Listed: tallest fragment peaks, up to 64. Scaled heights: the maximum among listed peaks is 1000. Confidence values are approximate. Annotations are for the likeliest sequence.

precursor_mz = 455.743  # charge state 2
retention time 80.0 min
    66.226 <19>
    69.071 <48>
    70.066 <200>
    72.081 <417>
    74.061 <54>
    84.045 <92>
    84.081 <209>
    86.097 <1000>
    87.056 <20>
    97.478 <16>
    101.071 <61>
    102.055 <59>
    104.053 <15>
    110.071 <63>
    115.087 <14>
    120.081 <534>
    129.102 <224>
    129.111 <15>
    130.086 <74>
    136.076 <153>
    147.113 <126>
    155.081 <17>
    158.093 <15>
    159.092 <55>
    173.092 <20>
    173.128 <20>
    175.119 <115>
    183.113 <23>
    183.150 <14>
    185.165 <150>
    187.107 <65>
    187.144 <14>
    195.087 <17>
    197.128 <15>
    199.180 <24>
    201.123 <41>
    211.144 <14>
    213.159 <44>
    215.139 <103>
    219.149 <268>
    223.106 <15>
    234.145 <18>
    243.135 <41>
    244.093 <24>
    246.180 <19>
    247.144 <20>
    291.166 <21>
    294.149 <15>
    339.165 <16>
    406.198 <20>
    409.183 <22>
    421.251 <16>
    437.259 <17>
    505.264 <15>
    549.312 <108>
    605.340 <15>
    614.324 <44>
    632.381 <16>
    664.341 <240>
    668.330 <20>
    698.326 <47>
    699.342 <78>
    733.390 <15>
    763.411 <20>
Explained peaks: 72.081 V immonium, 84.045 Q-NH3 immonium, 101.071 Q immonium, 120.081 F immonium, 158.093 y1-NH3, 175.119 y1, 219.149 a2, 247.144 b2, 421.251 y3, 549.312 y4, 664.341 y5, 763.411 y6
Peptide candidates:
1. FVDQFVR (prob. 0.95)
Mods: none
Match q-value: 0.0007
Observed mass: 909.471 Da
Stretches of unproven order: F5-V6

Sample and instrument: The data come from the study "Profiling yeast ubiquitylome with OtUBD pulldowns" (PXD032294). The origin of the sample is Saccharomyces cerevisiae. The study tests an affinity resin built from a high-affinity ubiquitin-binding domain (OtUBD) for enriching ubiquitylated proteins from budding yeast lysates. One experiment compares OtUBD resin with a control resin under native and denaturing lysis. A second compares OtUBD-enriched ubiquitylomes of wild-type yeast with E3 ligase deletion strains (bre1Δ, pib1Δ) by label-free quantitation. Sample conditions: material: whole cell lysate, affinity pulldown eluate; medium: YPD; time: mid-exponential phase. The digest was prepared with trypsin. Instrument: Q Exactive.